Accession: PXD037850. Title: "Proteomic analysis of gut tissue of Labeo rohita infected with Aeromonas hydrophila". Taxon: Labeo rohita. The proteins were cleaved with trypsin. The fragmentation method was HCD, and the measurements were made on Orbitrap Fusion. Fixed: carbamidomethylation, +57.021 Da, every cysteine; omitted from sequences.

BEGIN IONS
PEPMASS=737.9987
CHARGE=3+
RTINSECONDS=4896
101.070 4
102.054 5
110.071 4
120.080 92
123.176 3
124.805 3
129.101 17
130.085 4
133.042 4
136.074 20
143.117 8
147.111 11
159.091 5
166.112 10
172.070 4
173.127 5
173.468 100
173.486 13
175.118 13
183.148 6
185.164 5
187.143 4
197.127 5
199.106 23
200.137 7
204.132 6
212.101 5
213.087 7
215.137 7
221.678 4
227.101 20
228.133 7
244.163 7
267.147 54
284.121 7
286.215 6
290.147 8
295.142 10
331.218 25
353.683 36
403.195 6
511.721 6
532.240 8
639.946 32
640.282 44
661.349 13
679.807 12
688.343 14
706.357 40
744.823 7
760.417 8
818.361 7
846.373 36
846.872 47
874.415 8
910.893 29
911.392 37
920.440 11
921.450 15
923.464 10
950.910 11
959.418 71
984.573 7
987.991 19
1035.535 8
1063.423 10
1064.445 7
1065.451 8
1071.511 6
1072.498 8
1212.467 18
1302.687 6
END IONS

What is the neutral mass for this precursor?
The expression (m/z − 1.00728) × 3 evaluates to 2210.974 Da.

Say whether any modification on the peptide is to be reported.
No, none to report.

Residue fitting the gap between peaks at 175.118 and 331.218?
The peaks are 156.100 apart, matching arginine (R) with residue mass 156.101.

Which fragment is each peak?
102.054 [imm(E)]; 120.080 [imm(F)]; 133.042 [imm(C(cam))]; 136.074 [imm(Y)]; 166.112 [y2++]; 175.118 [y1]; 187.143 [int TL-CO]; 197.127 [int TL-H2O]; 199.106 [int PE-CO]; 213.087 [int DP]; 215.137 [int TL]; 227.101 [int PE]; 267.147 [a2]; 284.121 [int PEG]; 295.142 [b2]; 331.218 [y2]; 353.683 [y5++]; 639.946 [y15+++]; 640.282 [y15+++ M+1]; 679.807 [y10++]; 688.343 [y5-H2O]; 706.357 [y5]; 846.373 [y13++]; 846.872 [y13++ M+1]; 910.893 [y14++]; 911.392 [y14++ M+1]; 950.910 [y15-NH3++]; 959.418 [y15++]

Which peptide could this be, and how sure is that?
FFPEGFEYCTLDPYDRR (0.99)